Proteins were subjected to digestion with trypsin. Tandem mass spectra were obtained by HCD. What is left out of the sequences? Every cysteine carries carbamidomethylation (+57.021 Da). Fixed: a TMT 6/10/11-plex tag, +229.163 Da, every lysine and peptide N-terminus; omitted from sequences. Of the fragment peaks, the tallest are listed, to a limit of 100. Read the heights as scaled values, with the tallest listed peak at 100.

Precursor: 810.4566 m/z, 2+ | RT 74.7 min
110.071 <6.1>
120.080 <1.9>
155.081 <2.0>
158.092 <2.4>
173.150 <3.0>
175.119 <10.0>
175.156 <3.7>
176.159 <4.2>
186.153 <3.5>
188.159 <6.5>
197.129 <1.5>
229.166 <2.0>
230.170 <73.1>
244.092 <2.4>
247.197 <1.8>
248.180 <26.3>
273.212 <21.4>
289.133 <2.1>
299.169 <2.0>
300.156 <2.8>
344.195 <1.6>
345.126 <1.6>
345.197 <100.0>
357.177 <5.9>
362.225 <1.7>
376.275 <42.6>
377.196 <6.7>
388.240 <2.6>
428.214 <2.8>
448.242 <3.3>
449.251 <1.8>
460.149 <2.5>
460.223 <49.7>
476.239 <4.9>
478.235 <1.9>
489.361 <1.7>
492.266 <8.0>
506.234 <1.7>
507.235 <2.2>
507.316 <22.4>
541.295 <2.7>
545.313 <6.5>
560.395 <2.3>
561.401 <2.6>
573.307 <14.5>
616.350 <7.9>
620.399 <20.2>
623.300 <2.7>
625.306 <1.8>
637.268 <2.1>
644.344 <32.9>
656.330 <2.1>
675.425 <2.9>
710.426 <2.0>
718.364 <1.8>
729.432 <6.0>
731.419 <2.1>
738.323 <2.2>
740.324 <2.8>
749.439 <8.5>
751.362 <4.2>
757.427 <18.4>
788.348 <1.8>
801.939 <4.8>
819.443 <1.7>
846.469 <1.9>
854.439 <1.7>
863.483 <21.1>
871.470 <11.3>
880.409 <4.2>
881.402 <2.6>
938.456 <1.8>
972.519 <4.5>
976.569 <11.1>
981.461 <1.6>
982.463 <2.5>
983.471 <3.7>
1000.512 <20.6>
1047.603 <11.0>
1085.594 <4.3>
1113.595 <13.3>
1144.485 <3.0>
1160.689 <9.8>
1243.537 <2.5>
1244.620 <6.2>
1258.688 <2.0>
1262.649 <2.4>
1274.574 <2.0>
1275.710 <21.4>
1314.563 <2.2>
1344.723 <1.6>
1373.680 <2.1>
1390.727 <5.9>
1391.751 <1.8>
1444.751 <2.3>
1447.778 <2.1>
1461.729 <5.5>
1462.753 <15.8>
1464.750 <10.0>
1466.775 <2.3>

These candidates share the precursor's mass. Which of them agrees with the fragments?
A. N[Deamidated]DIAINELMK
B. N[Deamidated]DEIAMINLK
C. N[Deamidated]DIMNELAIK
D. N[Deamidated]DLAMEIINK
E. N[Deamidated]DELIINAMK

Select A (N[Deamidated]DIAINELMK).

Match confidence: 0.99
Peak assignments: 345.197 b1, 230.170 intact tag, 460.223 b2, 376.275 y1, 644.344 b4, 507.316 y2, 1275.710 y9, 863.483 y5, 1000.512 b7, 620.399 y3, 757.427 b5, 573.307 b3, 1113.595 b8, 871.470 b6, 976.569 y6, 1047.603 y7, 1160.689 y8, 749.439 y4, 616.350 a4, 545.313 a3, 729.432 a5, 357.177 int. INE, 801.939 precursor-17^2, 972.519 a7, 428.214 int. AINE, 300.156 int. DIA, 244.092 int. NE, 1258.688 y9-17, 299.169 int. AIN, 854.439 b6-17